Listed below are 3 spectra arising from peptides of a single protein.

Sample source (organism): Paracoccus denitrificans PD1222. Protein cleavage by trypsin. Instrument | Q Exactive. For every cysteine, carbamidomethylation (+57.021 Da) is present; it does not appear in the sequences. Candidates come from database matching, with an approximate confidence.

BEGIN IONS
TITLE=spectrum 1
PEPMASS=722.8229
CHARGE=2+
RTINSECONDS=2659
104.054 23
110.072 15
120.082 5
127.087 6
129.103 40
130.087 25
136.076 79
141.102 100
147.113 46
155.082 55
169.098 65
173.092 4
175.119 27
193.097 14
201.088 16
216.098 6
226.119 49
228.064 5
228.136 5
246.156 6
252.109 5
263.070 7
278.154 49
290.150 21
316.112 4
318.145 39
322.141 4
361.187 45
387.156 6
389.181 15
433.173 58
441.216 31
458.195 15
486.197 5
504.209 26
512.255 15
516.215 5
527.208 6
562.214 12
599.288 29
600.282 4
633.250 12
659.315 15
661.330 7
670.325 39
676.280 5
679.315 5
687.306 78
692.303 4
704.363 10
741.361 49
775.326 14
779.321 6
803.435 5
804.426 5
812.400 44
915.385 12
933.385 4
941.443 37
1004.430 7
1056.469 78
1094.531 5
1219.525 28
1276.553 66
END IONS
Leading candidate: APGYDEAAASAYMK (prob. 0.99)
Peaks accounted for:
mz,ion
104.054,Imm-M
127.087,internal-PG-CO
129.103,y1-H2O
130.087,y1-NH3
136.076,Imm-Y
141.102,a2
147.113,y1
155.082,internal-PG
169.098,b2
173.092,internal-EA-CO
201.088,internal-EA
226.119,b3
278.154,y2
316.112,internal-DEA
318.145,internal-PGY
322.141,internal-SAY
361.187,a4
389.181,b4
433.173,internal-PGYD
441.216,y3
486.197,b5-H2O
504.209,b5
512.255,y4
562.214,internal-PGYDE
599.288,y5
633.250,b6
670.325,y6
687.306,y13^2
741.361,y7
775.326,b8
812.400,y8
915.385,b10-H2O
941.443,y9
1004.430,b11
1056.469,y10
1219.525,y11
1276.553,y12

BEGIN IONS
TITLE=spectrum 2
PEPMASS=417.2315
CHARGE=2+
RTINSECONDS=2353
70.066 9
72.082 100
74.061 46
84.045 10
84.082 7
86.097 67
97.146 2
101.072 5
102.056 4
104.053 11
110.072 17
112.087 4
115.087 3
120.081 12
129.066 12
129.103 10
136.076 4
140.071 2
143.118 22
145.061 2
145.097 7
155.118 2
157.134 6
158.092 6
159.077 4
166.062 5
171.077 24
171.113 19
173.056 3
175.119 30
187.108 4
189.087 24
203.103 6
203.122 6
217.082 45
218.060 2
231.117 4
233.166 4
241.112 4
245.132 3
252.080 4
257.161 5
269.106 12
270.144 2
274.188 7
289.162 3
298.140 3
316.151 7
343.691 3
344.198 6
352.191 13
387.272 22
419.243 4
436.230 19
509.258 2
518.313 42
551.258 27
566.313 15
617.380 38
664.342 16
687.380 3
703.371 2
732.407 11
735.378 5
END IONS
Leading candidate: TDVMLVR (prob. 0.99)
Peaks accounted for:
mz,ion
72.082,Imm-V
74.061,a1
86.097,Imm-L/I
104.053,Imm-M
112.087,Imm-R-NH3
158.092,y1-NH3
175.119,y1
189.087,a2
203.122,internal-VM-CO
217.082,b2
231.117,internal-VM
245.132,internal-ML
257.161,y2-NH3
274.188,y2
298.140,b3-H2O
316.151,b3
344.198,internal-VML
387.272,y3
518.313,y4
617.380,y5
732.407,y6

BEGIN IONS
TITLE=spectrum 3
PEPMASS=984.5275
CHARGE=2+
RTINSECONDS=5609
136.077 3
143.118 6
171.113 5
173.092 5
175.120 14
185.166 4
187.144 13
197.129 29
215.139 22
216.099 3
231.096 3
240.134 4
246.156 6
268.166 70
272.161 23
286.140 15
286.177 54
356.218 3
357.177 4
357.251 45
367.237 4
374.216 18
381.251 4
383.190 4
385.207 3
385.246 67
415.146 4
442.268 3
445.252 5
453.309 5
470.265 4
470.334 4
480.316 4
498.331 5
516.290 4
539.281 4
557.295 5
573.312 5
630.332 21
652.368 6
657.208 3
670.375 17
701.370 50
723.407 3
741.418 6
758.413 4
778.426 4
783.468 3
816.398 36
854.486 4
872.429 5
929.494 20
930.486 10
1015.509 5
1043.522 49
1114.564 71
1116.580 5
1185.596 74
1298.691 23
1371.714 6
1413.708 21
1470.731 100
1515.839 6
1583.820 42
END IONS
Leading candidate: ITAVIGDLAANLDAGGAAGAAR (prob. 0.99)
Peaks accounted for:
mz,ion
143.118,internal-AV-CO
171.113,internal-AV
173.092,internal-TA
175.120,y1
187.144,a2
197.129,b2-H2O
215.139,b2
246.156,y2
268.166,b3-H2O
272.161,internal-TAV
286.140,internal-IGD
286.177,b3
357.177,internal-GDLA
357.251,a4
367.237,b4-H2O
374.216,y4
385.207,internal-VIGD
385.246,b4
445.252,y5
470.334,a5
480.316,b5-H2O
498.331,b5
516.290,y6
573.312,y7
630.332,y8
652.368,b7-H2O
670.375,b7
701.370,y9
783.468,b8
816.398,y10
1043.522,y12
1114.564,y13
1185.596,y14
1298.691,y15
1413.708,y16
1470.731,y17
1583.820,y18

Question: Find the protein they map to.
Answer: Arginine biosynthesis bifunctional protein ArgJ (argJ, A1B590).

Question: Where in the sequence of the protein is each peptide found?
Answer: TDVMLVR (88-94), ITAVIGDLAANLDAGGAAGAAR (188-209), APGYDEAAASAYMK (415-428).

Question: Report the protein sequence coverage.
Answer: 43 out of 465 residues (9%).